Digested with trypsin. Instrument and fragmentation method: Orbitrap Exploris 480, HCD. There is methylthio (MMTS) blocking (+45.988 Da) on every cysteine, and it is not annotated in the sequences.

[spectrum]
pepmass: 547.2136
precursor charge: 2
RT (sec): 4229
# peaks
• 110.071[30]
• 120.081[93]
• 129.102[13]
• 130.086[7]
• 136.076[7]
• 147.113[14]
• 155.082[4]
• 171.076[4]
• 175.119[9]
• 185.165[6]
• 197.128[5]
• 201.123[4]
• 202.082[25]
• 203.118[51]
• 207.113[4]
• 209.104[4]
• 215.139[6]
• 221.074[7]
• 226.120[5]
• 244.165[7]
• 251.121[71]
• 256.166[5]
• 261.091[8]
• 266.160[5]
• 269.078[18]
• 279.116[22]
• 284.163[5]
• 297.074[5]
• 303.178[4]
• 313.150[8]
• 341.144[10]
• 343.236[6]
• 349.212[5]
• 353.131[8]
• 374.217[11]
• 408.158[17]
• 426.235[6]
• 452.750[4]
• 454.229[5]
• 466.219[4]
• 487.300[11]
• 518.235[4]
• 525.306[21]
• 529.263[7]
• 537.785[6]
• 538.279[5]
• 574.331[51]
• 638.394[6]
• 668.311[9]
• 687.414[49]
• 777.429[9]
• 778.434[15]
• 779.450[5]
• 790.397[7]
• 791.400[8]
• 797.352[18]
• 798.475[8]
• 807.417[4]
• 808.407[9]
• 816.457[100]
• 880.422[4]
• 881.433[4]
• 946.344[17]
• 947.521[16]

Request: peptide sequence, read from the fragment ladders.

Since the precursor at m/z 547.2136 has charge 2+, its neutral mass is 1092.413 Da.

In the y series, reading runs from the C-terminus and begins at water plus a proton (19.018):
y1 147.113: +128.095 = K
y3 353.131: +206.018 = a gap that could be C(+45.99) + G
y4 466.219: +113.088 = L/I
y6 668.311: +202.092 = a gap that could be A + M, or T + T
y7 797.352: +129.041 = E
y8 946.344: +148.992 = C(+45.99)
Remainder from the last y ion to MH+: 147.08 = F

So far the sequence reads FCE<gap 202.092>L<gap 206.018>K, with masses in place of the unread parts. L stands for leucine or isoleucine, which have the same mass.

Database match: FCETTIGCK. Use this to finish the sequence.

The gap of 202.092 is TT, calculated 202.095.
The gap of 206.018 is GC(mmts), calculated 206.018.
The peptide's calculated mass is 1092.411 Da.

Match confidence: very strong
Fragment matches: 120.081: immonium F; 797.352: y(7); 269.078: a(2); 946.344: y(8); 147.113: y(1); 129.102: y(1)-H2O; 668.311: y(6); 353.131: y(3); 130.086: y(1)-NH3; 297.074: b(2); 466.219: y(4)